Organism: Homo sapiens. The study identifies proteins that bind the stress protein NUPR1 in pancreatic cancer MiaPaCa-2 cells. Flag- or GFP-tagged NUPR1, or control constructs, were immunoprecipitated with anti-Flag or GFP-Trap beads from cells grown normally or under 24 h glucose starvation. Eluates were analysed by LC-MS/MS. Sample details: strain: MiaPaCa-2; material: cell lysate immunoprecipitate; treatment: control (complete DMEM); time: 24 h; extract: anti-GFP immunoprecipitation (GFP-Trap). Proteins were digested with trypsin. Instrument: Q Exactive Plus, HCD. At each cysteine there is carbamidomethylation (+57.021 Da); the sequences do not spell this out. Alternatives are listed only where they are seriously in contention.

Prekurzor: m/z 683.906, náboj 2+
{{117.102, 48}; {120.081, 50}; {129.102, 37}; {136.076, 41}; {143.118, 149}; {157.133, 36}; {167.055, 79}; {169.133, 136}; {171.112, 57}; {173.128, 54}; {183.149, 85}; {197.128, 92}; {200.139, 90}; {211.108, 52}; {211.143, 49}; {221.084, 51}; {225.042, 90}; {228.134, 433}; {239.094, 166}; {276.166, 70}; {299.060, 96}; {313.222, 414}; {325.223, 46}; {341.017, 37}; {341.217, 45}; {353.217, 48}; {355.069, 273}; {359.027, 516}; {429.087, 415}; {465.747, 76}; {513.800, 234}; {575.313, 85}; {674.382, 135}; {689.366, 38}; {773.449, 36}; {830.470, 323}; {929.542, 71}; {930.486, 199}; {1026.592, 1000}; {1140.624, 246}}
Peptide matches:
#1 LGGIPVGVVAVETR: 99%
Modifications: none | Explained intensity: 57% | Cleavages seen: 9 of 13 | Species: Homo sapiens | Order taken from the database: L1-G2, A10-E12, T13-R14
Annotation:
1026.592 y10
228.134 b3
313.222 a4
830.470 y8
513.800 y10^2+
143.118 a2
169.133 int PV-CO
674.382 y6
197.128 int PV
200.139 a3
575.313 y5
183.149 int IP-CO
929.542 y9
276.166 y2
171.112 b2
211.143 int IP
353.217 int PVGV
341.217 b4
773.449 y7